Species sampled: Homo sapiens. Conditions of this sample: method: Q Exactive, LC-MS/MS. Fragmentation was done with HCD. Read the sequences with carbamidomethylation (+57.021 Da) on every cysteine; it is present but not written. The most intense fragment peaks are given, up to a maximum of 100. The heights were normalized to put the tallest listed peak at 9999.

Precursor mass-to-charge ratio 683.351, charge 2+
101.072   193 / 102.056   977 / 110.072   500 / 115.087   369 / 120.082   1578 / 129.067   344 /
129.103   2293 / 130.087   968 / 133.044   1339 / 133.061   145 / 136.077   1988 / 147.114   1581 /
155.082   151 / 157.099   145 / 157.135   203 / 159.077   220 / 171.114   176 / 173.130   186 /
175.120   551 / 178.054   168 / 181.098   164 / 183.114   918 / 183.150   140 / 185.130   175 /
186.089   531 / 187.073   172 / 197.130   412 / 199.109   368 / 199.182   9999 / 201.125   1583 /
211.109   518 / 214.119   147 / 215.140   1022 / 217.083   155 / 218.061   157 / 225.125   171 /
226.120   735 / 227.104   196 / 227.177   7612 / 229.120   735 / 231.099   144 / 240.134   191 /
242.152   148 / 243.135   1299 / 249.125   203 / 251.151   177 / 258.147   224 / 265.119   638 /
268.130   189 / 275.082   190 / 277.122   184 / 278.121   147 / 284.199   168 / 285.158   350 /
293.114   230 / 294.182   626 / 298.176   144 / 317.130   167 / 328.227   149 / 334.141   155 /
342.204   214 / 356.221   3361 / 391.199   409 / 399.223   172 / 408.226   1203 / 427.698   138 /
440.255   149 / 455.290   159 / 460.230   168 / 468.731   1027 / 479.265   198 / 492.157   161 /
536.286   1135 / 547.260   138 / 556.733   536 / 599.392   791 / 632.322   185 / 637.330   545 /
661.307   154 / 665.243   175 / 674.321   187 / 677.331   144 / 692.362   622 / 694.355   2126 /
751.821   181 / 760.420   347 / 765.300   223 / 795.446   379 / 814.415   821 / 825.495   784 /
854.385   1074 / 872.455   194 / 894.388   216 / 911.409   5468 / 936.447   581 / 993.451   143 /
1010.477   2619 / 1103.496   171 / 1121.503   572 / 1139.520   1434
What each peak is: {"y1": 147.114, "y2": 294.182, "y3": 408.226, "y4": 479.265, "y5": 536.286, "y6": 637.330, "y7": 694.355, "y8": 854.385, "y8(2+)": 427.698, "y9": 911.409, "y10": 1010.477, "y11": 1139.520, "b2": 227.177, "b3": 356.221, "b4": 455.290, "y1-H2O": 129.103, "y1-NH3": 130.087, "y3-NH3": 391.199, "y7-NH3": 677.331, "y9-NH3": 894.388, "y10-NH3": 993.451, "y11-H2O": 1121.503, "a2": 199.182, "a3": 328.227, "GA-CO internal": 101.072, "GA internal": 129.067, "VG internal": 157.099, "GT internal": 159.077, "AN internal": 186.089, "EV-CO internal": 201.125, "EV-H2O internal": 211.109, "LE-CO internal": 215.140, "GC internal": 218.061, "LE-H2O internal": 225.125, "EV internal": 229.120, "LE internal": 243.135, "GCG internal": 275.082, "VGC internal": 317.130, "LEV internal": 342.204, "LEVG internal": 399.223, "imm. E": 102.056, "imm. F": 120.082, "imm. C(cam)": 133.044}
Leading candidate: LLEVGCGTGANFK
Confidence in the match: confident
Formula: C59H96N16O19S
Intensity explained: 74%
Bonds covered: 11 of 12
Taxon: Homo sapiens
Observed mass: 1364.687 Da
Residues whose order the peaks leave open: none